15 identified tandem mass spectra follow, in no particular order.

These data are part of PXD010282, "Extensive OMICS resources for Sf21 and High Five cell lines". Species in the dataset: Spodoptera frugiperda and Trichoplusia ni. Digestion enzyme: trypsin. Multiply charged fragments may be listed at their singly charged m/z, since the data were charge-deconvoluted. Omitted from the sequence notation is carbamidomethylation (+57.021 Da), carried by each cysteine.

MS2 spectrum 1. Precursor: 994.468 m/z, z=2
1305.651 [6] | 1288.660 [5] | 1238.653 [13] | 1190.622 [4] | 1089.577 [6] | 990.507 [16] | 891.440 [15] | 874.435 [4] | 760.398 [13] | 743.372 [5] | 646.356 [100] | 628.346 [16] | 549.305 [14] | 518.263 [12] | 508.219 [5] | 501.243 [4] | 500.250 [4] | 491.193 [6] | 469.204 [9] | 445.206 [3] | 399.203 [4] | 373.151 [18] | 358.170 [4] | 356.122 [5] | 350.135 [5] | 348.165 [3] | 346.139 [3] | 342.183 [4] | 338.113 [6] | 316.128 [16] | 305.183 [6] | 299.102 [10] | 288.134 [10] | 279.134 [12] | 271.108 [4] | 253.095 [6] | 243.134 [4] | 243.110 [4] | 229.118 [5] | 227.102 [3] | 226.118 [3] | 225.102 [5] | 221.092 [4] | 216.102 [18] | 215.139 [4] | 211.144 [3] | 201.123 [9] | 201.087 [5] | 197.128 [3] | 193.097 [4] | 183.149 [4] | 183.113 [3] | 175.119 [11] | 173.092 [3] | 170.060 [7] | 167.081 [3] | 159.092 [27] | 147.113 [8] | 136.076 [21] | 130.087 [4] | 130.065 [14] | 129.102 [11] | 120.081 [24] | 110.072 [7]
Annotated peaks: y1 = 147.113; y3 = 305.183; y5 = 549.305; y6 = 646.356; y7 = 760.398; y8 = 891.440; y9 = 990.507; y10 = 1089.577; y11 = 1190.622; y12 = 1305.651; b2 = 316.128; b3 = 373.151; y1-H2O = 129.102; y1-NH3 = 130.087; y6-H2O = 628.346; y7-NH3 = 743.372; a2 = 288.134; int. TV-H2O = 183.113; int. GY-CO = 193.097; int. TV = 201.123; int. GY = 221.092; int. PPF = 342.183; int. EGY = 350.135; int. PPFG = 399.203; int. PPFGT = 500.250; F immonium = 120.081; Y immonium = 136.076; W immonium = 159.092
Peptide: WEGYFDTVVMNPPFGTK [0.99]

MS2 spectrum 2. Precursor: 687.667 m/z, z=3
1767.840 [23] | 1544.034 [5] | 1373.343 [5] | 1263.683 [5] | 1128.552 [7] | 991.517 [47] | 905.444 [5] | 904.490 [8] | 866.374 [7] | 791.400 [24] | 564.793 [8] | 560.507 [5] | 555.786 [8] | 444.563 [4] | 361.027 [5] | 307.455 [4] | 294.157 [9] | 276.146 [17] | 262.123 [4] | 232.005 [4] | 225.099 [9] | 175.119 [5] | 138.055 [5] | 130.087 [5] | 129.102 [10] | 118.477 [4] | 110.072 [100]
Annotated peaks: y1 = 175.119; y8 = 791.400; y9 = 904.490; y10 = 991.517; y11^2+ = 564.793; y17 = 1767.840; b3 = 294.157; y11-H2O^2+ = 555.786; b3-H2O = 276.146; a2 = 129.102; int. HS = 225.099; H immonium = 110.072
Peptide: GVHSNTEAHHSISSTAAAQR [0.90]

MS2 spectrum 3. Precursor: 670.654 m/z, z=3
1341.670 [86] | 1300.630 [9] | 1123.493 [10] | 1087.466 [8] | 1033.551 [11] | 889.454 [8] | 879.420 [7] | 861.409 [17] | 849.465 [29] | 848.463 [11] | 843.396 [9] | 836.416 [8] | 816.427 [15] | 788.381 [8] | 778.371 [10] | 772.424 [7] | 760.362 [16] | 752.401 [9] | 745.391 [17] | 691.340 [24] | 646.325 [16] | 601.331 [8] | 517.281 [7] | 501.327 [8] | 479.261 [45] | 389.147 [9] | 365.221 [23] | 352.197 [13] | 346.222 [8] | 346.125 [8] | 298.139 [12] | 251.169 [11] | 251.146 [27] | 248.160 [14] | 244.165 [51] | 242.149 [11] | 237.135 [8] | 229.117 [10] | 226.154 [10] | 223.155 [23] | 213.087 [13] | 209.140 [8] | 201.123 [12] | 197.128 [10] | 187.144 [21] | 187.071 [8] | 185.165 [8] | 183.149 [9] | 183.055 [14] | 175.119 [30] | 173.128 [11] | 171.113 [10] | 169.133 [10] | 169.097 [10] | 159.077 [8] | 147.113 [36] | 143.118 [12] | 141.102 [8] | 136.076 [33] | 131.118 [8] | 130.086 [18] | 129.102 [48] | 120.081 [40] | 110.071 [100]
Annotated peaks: y1 = 147.113; y2 = 244.165; y4 = 517.281; y5 = 646.325; y6 = 745.391; y7 = 816.427; b4 = 479.261; b6 = 691.340; b7 = 778.371; b8 = 879.420; b10 = 1123.493; y1-H2O = 129.102; y1-NH3 = 130.086; y2-H2O = 226.154; b3-H2O = 346.222; b7-H2O = 760.362; b8-H2O = 861.409; a2 = 223.155; int. AAV = 242.149; int. TED = 346.125; int. VEC = 389.147; H immonium = 110.071
Peptide: HILDPDSTEDAAVECIPK [0.99]

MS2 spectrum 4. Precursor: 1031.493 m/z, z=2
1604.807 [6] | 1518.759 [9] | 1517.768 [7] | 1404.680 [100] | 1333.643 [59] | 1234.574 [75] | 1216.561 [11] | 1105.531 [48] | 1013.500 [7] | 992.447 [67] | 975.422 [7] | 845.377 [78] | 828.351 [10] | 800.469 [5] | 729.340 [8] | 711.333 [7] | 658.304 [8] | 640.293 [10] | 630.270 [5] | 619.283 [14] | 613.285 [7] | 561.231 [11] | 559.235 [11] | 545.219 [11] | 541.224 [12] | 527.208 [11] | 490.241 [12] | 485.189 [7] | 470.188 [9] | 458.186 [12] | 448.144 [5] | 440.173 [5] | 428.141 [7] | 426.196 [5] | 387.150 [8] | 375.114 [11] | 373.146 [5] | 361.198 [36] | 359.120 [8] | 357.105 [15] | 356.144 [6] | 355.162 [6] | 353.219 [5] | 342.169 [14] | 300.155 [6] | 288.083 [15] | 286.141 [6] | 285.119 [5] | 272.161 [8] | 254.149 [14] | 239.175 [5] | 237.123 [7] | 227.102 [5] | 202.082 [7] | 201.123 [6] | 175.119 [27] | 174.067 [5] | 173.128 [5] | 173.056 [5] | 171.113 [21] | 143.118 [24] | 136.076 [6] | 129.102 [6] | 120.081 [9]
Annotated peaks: y1 = 175.119; y2 = 361.198; y3 = 490.241; y4 = 619.283; y6 = 845.377; y7 = 992.447; y8 = 1105.531; y9 = 1234.574; y10 = 1333.643; y11 = 1404.680; y12 = 1517.768; y13 = 1604.807; b2 = 171.113; b3 = 286.141; b5 = 458.186; b6 = 545.219; b7 = 658.304; b8 = 729.340; y6-NH3 = 828.351; y7-NH3 = 975.422; y9-H2O = 1216.561; b6-H2O = 527.208; b7-H2O = 640.293; b8-H2O = 711.333; a2 = 143.118; int. DG = 173.056; int. SI-CO = 173.128; int. SI = 201.123; int. PE = 227.102; int. SIA-H2O = 254.149; int. SIA = 272.161; int. DGD = 288.083; int. AVE = 300.155; int. PEE = 356.144; int. DGDS = 375.114; int. VDGD = 387.150; int. PEEE = 485.189; F immonium = 120.081; y12 13C = 1518.759
Peptide: AVDGDSIAVEIFPEEEWR [0.99]

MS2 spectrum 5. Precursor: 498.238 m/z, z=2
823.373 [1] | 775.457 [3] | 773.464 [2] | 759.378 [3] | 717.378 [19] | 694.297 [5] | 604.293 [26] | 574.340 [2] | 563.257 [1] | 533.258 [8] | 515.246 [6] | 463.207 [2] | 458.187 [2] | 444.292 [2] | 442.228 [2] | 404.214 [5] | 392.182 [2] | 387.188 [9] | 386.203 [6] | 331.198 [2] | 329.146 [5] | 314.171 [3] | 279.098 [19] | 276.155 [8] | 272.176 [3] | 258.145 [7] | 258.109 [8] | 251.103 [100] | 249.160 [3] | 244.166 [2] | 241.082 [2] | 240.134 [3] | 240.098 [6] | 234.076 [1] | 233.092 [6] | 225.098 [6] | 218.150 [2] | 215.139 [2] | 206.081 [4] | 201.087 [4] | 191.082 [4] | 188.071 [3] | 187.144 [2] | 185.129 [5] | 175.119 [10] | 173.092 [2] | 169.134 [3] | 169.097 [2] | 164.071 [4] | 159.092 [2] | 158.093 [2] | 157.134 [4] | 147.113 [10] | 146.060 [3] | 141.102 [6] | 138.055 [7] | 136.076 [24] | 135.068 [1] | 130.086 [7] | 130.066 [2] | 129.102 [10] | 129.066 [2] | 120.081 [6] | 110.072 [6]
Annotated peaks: y1 = 147.113; y2 = 276.155; y3 = 404.214; y4 = 533.258; y5 = 604.293; y6 = 717.378; b2 = 279.098; b3 = 392.182; y1-H2O = 129.102; y1-NH3 = 130.086; y2-H2O = 258.145; y3-H2O = 386.203; y3-NH3 = 387.188; y4-H2O = 515.246; a2 = 251.103; int. LA-CO = 157.134; int. AE-CO = 173.092; int. LA = 185.129; int. AE = 201.087; int. EQ-H2O = 240.098; int. EQ = 258.109; int. LAE = 314.171; int. AEQ = 329.146; int. LAEQ = 442.228; int. AEQE = 458.187; Y immonium = 136.076
Peptide: DYLAEQEK [0.99]

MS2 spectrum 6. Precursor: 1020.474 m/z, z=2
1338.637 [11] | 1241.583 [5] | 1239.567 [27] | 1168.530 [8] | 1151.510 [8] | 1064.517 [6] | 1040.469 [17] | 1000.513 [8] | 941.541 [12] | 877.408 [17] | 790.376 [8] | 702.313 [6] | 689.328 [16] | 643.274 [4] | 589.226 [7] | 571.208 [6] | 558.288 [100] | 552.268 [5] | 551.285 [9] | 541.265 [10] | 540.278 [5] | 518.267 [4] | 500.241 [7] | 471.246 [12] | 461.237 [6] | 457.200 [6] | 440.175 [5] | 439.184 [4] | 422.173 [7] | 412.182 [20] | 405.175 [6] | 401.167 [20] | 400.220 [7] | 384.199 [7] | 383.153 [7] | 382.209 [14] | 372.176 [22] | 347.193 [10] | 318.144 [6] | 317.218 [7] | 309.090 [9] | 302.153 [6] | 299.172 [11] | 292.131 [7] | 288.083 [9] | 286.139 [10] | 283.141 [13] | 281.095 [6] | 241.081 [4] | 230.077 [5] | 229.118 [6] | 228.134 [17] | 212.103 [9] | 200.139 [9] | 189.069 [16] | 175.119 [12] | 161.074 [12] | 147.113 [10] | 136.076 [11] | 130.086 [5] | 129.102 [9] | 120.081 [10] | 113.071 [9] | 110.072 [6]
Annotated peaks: y1 = 147.113; y3 = 347.193; y4 = 461.237; y5 = 558.288; y6 = 689.328; y7 = 790.376; y8 = 877.408; y9 = 1040.469; y10 = 1168.530; y11 = 1239.567; y12 = 1338.637; b2 = 189.069; b3 = 302.153; b6 = 589.226; b7 = 702.313; y1-H2O = 129.102; y1-NH3 = 130.086; y5-H2O = 540.278; y5-NH3 = 541.265; y10-NH3 = 1151.510; a2 = 161.074; int. PN = 212.103; int. LD = 229.118; int. PNA = 283.141; int. LDG = 286.139; int. DGD = 288.083; int. QY = 292.131; int. VAQ = 299.172; int. LDGD = 401.167; int. PNAE = 412.182; Y immonium = 136.076
Peptide: GMLDGDLVAQYSTMPNAEK [0.99]

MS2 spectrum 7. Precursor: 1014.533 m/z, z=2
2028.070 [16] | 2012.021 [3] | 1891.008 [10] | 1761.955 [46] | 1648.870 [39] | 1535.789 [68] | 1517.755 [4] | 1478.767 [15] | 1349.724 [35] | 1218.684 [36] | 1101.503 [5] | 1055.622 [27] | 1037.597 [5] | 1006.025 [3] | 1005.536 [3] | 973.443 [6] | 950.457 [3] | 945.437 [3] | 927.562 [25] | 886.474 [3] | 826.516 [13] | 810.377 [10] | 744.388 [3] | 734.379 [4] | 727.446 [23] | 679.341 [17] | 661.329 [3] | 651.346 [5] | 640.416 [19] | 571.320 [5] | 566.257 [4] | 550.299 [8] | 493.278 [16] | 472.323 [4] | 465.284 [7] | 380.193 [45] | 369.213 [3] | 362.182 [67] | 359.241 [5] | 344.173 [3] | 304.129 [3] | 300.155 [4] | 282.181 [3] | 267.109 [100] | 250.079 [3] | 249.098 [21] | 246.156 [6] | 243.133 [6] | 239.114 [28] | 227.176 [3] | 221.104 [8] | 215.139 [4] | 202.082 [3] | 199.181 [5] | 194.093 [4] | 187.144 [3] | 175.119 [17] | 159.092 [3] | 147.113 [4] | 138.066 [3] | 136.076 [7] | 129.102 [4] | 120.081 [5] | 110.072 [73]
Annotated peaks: y1 = 175.119; y2 = 246.156; y3 = 359.241; y4 = 472.323; y6 = 640.416; y7 = 727.446; y8 = 826.516; y9 = 927.562; y10 = 1055.622; y11 = 1218.684; y12 = 1349.724; y13 = 1478.767; y14 = 1535.789; y15 = 1648.870; y16 = 1761.955; y17 = 1891.008; b2 = 267.109; b3 = 380.193; b4 = 493.278; b5 = 550.299; b6 = 679.341; b7 = 810.377; b8 = 973.443; b9 = 1101.503; b2-H2O = 249.098; b3-H2O = 362.182; b6-H2O = 661.329; a2 = 239.114; a4 = 465.284; a6 = 651.346; precursor-H2O^2+ = 1005.536; precursor-NH3^2+ = 1006.025; precursor = 2028.070; int. LL-CO = 199.181; int. EL-CO = 215.139; int. LL = 227.176; int. EL = 243.133; int. PAL = 282.181; int. LGE = 300.155; int. SPAL = 369.213; H immonium = 110.072; Y immonium = 136.076
Peptide: HELLGEMYQTVSPALIAR [0.99]

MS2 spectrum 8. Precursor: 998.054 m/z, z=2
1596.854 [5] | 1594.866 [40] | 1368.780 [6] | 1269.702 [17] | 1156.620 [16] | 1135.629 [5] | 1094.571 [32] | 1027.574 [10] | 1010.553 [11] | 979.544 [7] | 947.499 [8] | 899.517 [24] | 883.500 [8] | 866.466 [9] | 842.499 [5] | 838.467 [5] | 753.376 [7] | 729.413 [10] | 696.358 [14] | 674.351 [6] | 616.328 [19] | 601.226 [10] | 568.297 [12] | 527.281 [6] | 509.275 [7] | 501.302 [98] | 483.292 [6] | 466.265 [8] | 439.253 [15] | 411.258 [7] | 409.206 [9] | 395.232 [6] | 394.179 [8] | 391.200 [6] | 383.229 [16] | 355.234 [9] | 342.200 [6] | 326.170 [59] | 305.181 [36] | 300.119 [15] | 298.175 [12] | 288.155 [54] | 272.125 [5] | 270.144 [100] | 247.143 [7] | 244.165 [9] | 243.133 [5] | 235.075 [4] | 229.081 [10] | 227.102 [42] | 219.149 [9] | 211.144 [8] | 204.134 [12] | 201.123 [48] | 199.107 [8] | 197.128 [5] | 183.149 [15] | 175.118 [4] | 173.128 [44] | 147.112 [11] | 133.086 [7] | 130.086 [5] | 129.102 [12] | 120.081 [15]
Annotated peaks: y1 = 147.112; y2 = 204.134; y3 = 305.181; y5 = 501.302; y6 = 616.328; y7 = 729.413; y8 = 842.499; y9 = 899.517; y10 = 1027.574; y11 = 1156.620; y12 = 1269.702; y13 = 1368.780; y15 = 1594.866; b2 = 201.123; b3 = 288.155; y1-H2O = 129.102; y1-NH3 = 130.086; y5-H2O = 483.292; y10-NH3 = 1010.553; b3-H2O = 270.144; b4-H2O = 383.229; a2 = 173.128; int. IP-CO = 183.149; int. PV = 197.128; int. PE-CO = 199.107; int. IP = 211.144; int. PE = 227.102; int. LE = 243.133; int. SIP = 298.175; int. PEV = 326.170; int. EVL = 342.200; int. LSIP = 411.258; int. IPEV = 439.253; int. PEVLE = 568.297; int. PEVLEQ = 696.358
Peptide: SLSIPEVLEQGLLDPVTGK [0.99]

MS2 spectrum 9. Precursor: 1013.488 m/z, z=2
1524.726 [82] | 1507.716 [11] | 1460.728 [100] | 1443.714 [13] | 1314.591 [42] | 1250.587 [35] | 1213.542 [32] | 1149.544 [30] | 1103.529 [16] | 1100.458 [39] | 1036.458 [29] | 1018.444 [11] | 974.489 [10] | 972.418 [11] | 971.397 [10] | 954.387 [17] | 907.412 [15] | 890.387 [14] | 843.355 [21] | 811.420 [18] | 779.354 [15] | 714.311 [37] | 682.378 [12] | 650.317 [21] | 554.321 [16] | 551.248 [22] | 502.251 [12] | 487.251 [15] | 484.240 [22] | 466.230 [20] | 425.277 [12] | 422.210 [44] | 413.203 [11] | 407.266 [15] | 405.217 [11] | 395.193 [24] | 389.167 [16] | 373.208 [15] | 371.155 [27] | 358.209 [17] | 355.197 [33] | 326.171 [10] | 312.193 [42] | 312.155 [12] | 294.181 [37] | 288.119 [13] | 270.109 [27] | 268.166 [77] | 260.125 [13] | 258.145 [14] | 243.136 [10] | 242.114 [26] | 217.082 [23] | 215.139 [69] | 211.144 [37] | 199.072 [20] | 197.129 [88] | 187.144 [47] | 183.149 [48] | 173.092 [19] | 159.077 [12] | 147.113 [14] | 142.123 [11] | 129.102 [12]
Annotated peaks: y1 = 147.113; y3 = 422.210; y4 = 551.248; y5 = 714.311; y6 = 843.355; y8 = 1100.458; y9 = 1213.542; y10 = 1314.591; y12 = 1524.726; b2 = 215.139; b4 = 373.208; b5 = 502.251; y1-H2O = 129.102; y2-NH3 = 258.145; y3-CH4SO = 358.209; y4-CH4SO = 487.251; y5-CH4SO = 650.317; y6-CH4SO = 779.354; y7-CH4SO = 907.412; y7-NH3 = 954.387; y8-CH4SO = 1036.458; y9-CH4SO = 1149.544; y10-CH4SO = 1250.587; y12-CH4SO = 1460.728; b2-H2O = 197.129; b3-H2O = 268.166; b4-H2O = 355.197; b5-H2O = 484.240; a2 = 187.144; int. AS = 159.077; int. TA = 173.092; int. PL-CO = 183.149; int. SE-H2O = 199.072; int. PL = 211.144; int. SE = 217.082; int. TAS-H2O = 242.114; int. LE = 243.136; int. TAS = 260.125; int. ASE-H2O = 270.109; int. ASE = 288.119; int. PLT-H2O = 294.181; int. PLT = 312.193; int. TASE = 389.167; int. PLTL = 425.277; int. PLTLE = 554.321; int. PLTLEQ = 682.378
Peptide: LTASEPLTLEQEYEM(ox)QK [0.99]

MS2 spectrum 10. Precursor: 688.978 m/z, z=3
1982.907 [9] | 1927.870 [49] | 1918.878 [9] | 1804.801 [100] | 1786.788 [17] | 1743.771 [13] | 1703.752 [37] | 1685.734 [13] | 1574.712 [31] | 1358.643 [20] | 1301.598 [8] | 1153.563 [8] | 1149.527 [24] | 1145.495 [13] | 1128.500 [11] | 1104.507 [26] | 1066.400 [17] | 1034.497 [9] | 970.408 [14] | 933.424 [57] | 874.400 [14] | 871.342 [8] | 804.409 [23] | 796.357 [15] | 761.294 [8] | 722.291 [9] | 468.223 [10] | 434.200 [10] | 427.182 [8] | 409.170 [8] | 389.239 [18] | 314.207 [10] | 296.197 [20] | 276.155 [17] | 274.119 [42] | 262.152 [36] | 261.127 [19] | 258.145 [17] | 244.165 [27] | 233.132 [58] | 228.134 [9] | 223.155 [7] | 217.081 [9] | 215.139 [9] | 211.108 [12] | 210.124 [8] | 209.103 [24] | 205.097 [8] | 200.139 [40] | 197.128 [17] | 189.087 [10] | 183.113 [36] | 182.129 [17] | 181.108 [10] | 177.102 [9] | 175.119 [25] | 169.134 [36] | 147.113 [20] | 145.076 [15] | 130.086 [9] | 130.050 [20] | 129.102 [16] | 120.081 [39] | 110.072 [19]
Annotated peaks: y1 = 175.119; y2 = 262.152; y7 = 796.357; y8 = 933.424; y10 = 1145.495; y11 = 1301.598; y13 = 1574.712; y14 = 1703.752; y15 = 1804.801; b2 = 261.127; y14-H2O = 1685.734; y15-H2O = 1786.788; b2-CH4SO = 197.128; a2 = 233.132; H immonium = 110.072
Peptide: M(ox)LTECIRPDHGYNAESR [0.99]

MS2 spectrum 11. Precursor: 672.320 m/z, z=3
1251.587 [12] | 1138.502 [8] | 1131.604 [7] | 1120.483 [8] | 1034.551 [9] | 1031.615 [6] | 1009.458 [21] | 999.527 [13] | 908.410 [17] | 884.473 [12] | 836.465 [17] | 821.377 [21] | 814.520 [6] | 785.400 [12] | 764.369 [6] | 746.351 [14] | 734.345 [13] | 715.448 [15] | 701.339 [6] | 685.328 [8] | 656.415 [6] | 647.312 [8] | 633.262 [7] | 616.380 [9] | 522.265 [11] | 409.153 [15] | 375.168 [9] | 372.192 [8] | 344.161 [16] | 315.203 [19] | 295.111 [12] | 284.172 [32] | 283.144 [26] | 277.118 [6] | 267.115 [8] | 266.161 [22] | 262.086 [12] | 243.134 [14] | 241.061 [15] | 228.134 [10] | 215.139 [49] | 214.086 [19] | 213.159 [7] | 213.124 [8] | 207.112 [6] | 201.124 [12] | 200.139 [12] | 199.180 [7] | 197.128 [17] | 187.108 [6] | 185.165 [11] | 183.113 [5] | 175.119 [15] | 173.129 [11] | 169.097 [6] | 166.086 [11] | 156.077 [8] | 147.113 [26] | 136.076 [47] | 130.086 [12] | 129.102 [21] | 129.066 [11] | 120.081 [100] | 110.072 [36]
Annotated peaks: y1 = 147.113; y2 = 284.172; y3^2+ = 207.112; y5 = 647.312; y6 = 734.345; y7 = 821.377; y8 = 908.410; y9 = 1009.458; y10 = 1138.502; y11 = 1251.587; b2 = 243.134; b6 = 764.369; y1-H2O = 129.102; y1-NH3 = 130.086; y2-H2O = 266.161; y10-H2O = 1120.483; b3-H2O = 372.192; b6-H2O = 746.351; a2 = 215.139; int. NI-CO = 200.139; int. NI = 228.134; int. M(ox)N = 262.086; int. FM(ox)-CO = 267.115; int. FE = 277.118; int. FM(ox) = 295.111; int. M(ox)NI = 375.168; int. FM(ox)N = 409.153; H immonium = 110.072; F immonium = 120.081
Peptide: EIFM(ox)NILETSSSSFEHK [0.99]

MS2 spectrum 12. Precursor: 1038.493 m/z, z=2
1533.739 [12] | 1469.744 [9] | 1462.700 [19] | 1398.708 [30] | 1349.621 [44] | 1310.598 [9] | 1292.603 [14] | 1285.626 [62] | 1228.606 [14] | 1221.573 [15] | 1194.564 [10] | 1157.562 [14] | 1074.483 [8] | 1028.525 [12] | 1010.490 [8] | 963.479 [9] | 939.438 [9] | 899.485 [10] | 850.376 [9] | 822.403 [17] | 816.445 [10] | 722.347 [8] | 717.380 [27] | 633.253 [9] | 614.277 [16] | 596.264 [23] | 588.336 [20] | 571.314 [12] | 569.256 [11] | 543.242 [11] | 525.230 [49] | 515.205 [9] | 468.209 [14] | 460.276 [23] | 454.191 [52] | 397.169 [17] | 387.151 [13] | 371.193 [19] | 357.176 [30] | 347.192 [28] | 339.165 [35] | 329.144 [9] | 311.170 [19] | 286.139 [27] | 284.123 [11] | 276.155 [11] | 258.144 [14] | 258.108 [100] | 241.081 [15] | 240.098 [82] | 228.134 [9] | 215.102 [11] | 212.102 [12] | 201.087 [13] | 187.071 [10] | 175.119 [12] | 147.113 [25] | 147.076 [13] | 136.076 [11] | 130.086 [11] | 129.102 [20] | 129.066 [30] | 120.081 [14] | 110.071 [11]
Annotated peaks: y1 = 147.113; y2 = 276.155; y3 = 347.192; y4 = 460.276; y5 = 588.336; y6 = 717.380; y7 = 816.445; y8 = 963.479; y10 = 1221.573; y11 = 1292.603; y12 = 1349.621; y13 = 1462.700; y14 = 1533.739; b2 = 258.108; b3 = 357.176; b5 = 543.242; b6 = 614.277; y1-H2O = 129.102; y1-NH3 = 130.086; y2-H2O = 258.144; y8-CH4SO = 899.485; y9-CH4SO = 1028.525; y10-CH4SO = 1157.562; y11-CH4SO = 1228.606; y12-CH4SO = 1285.626; y13-CH4SO = 1398.708; y14-CH4SO = 1469.744; b2-H2O = 240.098; b2-NH3 = 241.081; b3-H2O = 339.165; b4-H2O = 454.191; b5-H2O = 525.230; b6-H2O = 596.264; int. GA = 129.066; int. DA = 187.071; int. AE = 201.087; int. VD = 215.102; int. QV = 228.134; int. VDA = 286.139; int. EQL = 371.193; int. GAEE = 387.151
Peptide: EQVDAALGAEEM(ox)VEQLAEK [0.99]

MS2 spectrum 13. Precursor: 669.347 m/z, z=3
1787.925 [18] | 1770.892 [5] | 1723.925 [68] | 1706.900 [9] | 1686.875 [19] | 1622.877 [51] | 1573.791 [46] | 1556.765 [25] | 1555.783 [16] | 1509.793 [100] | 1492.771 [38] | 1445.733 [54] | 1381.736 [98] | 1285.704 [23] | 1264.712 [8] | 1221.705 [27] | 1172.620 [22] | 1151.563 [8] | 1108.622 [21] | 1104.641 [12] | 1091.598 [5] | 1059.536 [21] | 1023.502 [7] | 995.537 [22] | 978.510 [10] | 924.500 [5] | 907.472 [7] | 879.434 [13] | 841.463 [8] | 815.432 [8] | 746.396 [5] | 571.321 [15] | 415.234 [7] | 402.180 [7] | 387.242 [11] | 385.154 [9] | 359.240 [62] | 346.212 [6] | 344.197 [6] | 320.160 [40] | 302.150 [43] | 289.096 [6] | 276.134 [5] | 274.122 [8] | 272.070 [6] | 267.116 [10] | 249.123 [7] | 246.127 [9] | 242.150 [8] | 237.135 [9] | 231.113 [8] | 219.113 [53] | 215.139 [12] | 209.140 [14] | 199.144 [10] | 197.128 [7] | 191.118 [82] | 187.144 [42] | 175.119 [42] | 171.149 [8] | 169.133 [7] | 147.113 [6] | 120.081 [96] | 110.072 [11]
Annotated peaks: y1 = 175.119; y3 = 359.240; y5 = 571.321; y7 = 841.463; y9 = 1059.536; y10 = 1172.620; y11 = 1285.704; y12 = 1445.733; y13 = 1573.791; y14 = 1686.875; y15 = 1787.925; b2 = 219.113; b3 = 320.160; y8-CH4SO = 924.500; y9-CH4SO = 995.537; y10-CH4SO = 1108.622; y11-CH4SO = 1221.705; y12-CH4SO = 1381.736; y13-CH4SO = 1509.793; y13-H2O = 1555.783; y13-NH3 = 1556.765; y14-CH4SO = 1622.877; y15-CH4SO = 1723.925; y15-NH3 = 1770.892; b3-H2O = 302.150; b4-H2O = 415.234; a2 = 191.118; int. TL-CO = 187.144; int. TL-H2O = 197.128; int. TL = 215.139; int. FT-H2O = 231.113; int. LQ = 242.150; int. CL-CO = 246.127; int. FT = 249.123; int. CL = 274.122; int. QC = 289.096; int. LQC = 402.180; F immonium = 120.081
Peptide: AFTLQCLLAM(ox)NRPDLAR [0.99]

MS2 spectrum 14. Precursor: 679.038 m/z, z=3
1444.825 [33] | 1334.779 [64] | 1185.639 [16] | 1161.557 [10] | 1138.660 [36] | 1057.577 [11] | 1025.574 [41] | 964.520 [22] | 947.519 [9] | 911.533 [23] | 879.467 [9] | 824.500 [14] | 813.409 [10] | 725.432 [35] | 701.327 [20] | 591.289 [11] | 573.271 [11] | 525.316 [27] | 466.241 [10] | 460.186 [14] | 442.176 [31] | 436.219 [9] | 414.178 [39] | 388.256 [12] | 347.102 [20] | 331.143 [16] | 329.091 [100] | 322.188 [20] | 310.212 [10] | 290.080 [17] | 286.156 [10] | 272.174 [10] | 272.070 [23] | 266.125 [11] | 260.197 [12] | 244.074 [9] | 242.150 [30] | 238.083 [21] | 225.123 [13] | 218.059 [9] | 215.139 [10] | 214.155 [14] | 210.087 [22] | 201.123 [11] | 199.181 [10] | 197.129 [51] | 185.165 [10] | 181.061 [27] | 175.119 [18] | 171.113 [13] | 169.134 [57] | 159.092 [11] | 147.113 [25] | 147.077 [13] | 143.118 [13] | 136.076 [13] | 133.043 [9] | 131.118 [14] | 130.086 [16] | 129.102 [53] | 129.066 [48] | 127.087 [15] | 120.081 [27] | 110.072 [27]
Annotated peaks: y1 = 147.113; y2 = 260.197; y3 = 388.256; y4 = 525.316; y6 = 725.432; y7 = 824.500; y8 = 911.533; y9 = 1025.574; y10 = 1138.660; y12 = 1334.779; b2 = 290.080; b3 = 347.102; b4 = 460.186; b5 = 573.271; b6 = 701.327; y1-H2O = 129.102; y1-NH3 = 130.086; y13-H2O = 1444.825; b2-H2O = 272.070; b3-H2O = 329.091; b4-H2O = 442.176; int. GL-CO = 143.118; int. PV-CO = 169.134; int. GL = 171.113; int. PV = 197.129; int. SL = 201.123; int. IQ-CO = 214.155; int. CG = 218.059; int. IQ = 242.150; int. HQ = 266.125; int. PVL = 310.212; int. CGL = 331.143; int. SLHQ = 466.241; H immonium = 110.072; C(cam) immonium = 133.043
Peptide: ECGLIQPVLNSVSLHQIK [0.99]

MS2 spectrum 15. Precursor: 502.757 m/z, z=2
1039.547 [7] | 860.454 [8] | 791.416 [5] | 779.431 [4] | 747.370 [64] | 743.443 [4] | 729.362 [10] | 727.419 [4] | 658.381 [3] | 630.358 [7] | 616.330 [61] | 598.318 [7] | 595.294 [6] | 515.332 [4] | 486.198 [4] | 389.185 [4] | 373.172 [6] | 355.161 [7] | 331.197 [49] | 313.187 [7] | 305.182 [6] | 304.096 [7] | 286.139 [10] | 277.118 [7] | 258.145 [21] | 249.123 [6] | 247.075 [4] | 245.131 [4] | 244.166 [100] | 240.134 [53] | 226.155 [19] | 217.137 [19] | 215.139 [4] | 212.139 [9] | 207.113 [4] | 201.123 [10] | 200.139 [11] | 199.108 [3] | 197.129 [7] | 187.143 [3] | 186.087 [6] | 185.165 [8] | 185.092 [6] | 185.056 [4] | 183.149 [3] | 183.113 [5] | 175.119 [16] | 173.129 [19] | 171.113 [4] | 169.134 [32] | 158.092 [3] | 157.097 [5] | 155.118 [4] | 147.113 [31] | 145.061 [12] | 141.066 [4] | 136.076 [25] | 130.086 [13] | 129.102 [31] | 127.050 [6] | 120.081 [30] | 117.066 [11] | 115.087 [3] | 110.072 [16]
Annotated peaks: y1 = 147.113; y2 = 244.166; y3 = 331.197; y6 = 616.330; y7 = 747.370; y8 = 860.454; b2 = 145.061; b3 = 258.145; b4 = 389.185; y1-H2O = 129.102; y1-NH3 = 130.086; y2-H2O = 226.155; y3-H2O = 313.187; y6-H2O = 598.318; y7-H2O = 729.362; b2-H2O = 127.050; b3-H2O = 240.134; b5-H2O = 486.198; a2 = 117.066; int. SP-CO = 157.097; int. GL = 171.113; int. SL-CO = 173.129; int. SL-H2O = 183.113; int. SP = 185.092; int. SL = 201.123; int. LM-CO = 217.137; int. LM = 245.131; int. MD = 247.075; int. DGL = 286.139; int. MDG = 304.096; int. DGLS = 373.172
Peptide: GSLMDGLSPK [0.99]